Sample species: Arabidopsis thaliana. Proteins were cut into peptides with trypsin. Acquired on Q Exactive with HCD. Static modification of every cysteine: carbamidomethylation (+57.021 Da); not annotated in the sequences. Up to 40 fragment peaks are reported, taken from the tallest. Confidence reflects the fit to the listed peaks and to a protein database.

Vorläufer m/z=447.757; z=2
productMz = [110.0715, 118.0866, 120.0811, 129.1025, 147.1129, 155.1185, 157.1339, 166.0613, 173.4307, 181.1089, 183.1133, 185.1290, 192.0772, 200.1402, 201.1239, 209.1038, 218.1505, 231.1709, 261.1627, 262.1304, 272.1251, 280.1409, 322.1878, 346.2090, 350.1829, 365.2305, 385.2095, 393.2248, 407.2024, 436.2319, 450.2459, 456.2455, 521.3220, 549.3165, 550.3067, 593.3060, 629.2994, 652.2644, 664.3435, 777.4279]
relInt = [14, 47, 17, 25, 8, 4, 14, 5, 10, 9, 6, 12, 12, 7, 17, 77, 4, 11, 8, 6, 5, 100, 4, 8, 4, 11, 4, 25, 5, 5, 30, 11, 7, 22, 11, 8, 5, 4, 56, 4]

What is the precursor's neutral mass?
A neutral mass of 893.499 Da follows from (m/z − 1.00728) × 2.

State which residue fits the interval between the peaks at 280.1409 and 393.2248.
Delta = 113.0839; match: leucine or isoleucine (L/I) (residue mass 113.0841).

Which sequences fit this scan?
  AHAIGVDLV - confident

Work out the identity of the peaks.
y1 +V (118.09), y2 +L (231.17), b2 +AH (209.10), b3 +A (280.14), b4 +I (393.22), b5 +G (450.25), b6 +V (549.32), b7 +D (664.34), b8 +L (777.43), b3-18 (262.13), a2 (181.11), a4 (365.23), a6 (521.32), AI-28 internal (157.13), AI internal (185.13), GVD internal (272.13), HAI internal (322.19), IGVD internal (385.21), imm H (110.07)

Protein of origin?
D-3-phosphoglycerate dehydrogenase 1, chloroplastic (PGDH1, O49485), residues 238 to 246.

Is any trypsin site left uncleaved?
No site was missed.

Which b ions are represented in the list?
b2, b3, b4, b5, b6, b7 and b8.